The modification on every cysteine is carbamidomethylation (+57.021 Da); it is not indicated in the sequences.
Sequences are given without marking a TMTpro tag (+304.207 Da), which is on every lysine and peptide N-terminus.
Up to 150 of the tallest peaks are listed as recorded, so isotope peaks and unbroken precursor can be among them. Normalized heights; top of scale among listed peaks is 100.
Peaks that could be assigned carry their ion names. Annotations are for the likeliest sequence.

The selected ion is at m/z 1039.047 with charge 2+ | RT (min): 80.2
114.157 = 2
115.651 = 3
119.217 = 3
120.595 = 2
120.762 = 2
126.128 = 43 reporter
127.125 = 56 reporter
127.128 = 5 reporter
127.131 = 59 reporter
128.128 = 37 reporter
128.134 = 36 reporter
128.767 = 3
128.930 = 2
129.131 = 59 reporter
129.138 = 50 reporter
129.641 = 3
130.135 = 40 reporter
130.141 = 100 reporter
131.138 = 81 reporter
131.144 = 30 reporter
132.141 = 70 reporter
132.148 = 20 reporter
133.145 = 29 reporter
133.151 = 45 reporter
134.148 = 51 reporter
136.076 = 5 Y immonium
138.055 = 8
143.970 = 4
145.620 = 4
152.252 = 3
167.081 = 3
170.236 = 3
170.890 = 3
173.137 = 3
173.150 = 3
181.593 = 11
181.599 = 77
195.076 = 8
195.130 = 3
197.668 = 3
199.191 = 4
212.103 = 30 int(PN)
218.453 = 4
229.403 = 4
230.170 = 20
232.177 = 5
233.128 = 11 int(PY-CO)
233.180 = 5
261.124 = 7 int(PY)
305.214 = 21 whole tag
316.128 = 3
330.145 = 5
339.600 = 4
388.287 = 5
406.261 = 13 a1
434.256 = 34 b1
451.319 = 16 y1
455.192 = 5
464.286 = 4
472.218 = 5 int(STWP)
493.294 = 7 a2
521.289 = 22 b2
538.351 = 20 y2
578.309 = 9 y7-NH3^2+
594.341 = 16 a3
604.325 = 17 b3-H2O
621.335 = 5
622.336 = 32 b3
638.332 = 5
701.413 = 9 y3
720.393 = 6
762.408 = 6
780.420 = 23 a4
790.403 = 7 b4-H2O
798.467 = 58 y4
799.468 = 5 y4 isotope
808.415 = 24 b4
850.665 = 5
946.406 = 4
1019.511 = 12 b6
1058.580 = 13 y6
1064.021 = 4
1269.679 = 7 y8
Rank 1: ESTWPNPYPYSK (0.99)
PTMs: only the fixed ones
Formula: C85[13C]14H143N17[15N]4O27
Calculated monoisotopic mass: 2076.0813 Da
Bonds covered: 9 of 11
Source protein: NADPH-dependent 3-keto-steroid reductase Hsd3b5 (Hsd3b5, Q61694)
Position in protein: 148-159
Species: Mus musculus
Precursor neutral mass: 2076.079 Da

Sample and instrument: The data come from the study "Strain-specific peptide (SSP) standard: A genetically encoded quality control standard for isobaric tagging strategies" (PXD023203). Sample organism: Mus musculus. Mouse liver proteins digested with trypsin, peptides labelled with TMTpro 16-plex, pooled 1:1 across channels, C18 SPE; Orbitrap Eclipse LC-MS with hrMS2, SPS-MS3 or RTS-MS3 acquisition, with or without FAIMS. Sample details: material: liver; mixed channels: liver from 8 mouse strains (129S1/SvImJ, A/J, C57BL/6J, CAST/EiJ, NOD/ShiLtJ, NZO/HlLtJ, PWK/PhJ, WSB/EiJ). Digest: trypsin. Instrument: Orbitrap Eclipse; fragmentation: HCD.